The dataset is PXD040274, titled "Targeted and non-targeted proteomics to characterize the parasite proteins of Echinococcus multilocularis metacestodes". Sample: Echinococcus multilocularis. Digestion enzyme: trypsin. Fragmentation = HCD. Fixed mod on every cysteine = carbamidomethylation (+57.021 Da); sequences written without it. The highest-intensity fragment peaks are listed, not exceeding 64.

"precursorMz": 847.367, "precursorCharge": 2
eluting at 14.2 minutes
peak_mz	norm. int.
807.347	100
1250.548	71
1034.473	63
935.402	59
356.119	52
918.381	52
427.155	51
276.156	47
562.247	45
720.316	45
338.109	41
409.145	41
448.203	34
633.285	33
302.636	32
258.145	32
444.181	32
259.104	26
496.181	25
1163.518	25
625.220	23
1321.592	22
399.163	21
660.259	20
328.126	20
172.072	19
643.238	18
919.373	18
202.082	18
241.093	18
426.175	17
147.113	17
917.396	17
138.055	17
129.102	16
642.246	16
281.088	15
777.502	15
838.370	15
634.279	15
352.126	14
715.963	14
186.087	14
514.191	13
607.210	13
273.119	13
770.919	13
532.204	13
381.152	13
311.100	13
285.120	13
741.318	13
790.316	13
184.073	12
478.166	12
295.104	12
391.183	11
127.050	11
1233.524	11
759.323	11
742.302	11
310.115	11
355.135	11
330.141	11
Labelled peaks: {"807.347": "y8", "1250.548": "y12", "1034.473": "y10", "935.402": "y9", "356.119": "b5-NH3", "918.381": "y9-NH3", "427.155": "b6-NH3", "276.156": "y2", "562.247": "y5", "720.316": "y7", "448.203": "y4", "633.285": "y6", "258.145": "y2-H2O", "444.181": "b6", "259.104": "b4", "1163.518": "y11", "1321.592": "y13", "660.259": "b8", "172.072": "b3", "643.238": "b8-NH3", "202.082": "internal-SN", "241.093": "b4-H2O", "426.175": "b6-H2O", "147.113": "y1", "917.396": "y9-H2O", "129.102": "y1-H2O", "642.246": "b8-H2O", "838.370": "prec-H2O++", "186.087": "internal-NA", "514.191": "b7-NH3", "273.119": "internal-SNA", "741.318": "b9-H2O", "790.316": "y8-NH3", "184.073": "internal-SN-H2O", "391.183": "y3", "1233.524": "y12-NH3", "759.323": "b9", "742.302": "b9-NH3", "355.135": "b5-H2O", "330.141": "internal-GSNA"}
Call: GGGSNASEVQSSANGDEK
Probability: 0.99
Molecular formula: C64H104N22O32 | Theoretical neutral mass: 1692.7187 Da | Backbone bonds with an ion: 15 of 17 | Protein's organism: Echinococcus multilocularis | Residues the ladder does not order: none